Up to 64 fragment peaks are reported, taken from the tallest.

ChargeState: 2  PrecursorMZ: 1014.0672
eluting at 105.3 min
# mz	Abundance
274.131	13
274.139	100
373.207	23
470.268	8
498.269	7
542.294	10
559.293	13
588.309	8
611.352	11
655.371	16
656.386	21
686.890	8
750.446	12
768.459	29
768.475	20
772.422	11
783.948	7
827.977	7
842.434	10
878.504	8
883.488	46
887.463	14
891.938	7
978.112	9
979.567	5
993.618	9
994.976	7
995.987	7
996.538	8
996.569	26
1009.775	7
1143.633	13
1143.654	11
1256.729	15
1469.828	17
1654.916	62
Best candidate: SAIAQALLDLFLNVNAVPAS [very high, 99%]
PTMs: none | Chemical formula: C92H151N23O28 | Theoretical neutral mass: 2026.1099 Da | Error: +4.9 ppm | Bond coverage: 10 of 19 | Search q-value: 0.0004 | Source protein: Uncharacterized protein (A0A6M4B9K2) | Residues: 357-376 | Peptide ends: one end was not made by the enzyme | Residues whose order the peaks leave open: S1-A6, N13-V14, N15-A16, P18-S20
Identified fragments: y3 = 274.14, y4 = 373.21, b6 = 542.29, b7 = 655.37, b8-H2O = 750.45, b8 = 768.46, b9 = 883.49, b10 = 996.57, b11 = 1143.63, b12 = 1256.73, b14 = 1469.83, b16 = 1654.92

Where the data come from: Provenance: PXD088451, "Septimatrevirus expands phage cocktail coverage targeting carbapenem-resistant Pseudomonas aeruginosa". Proteins extracted in SDT buffer at 95°C, FASP digestion with trypsin, peptides extracted with formic acid/acetonitrile into PEG-preloaded vials; nanoLC (RSLC, 2-column, 108 min) DDA on timsTOF HT. Digestion was done with trypsin. For these measurements the instrument was timsTOF HT.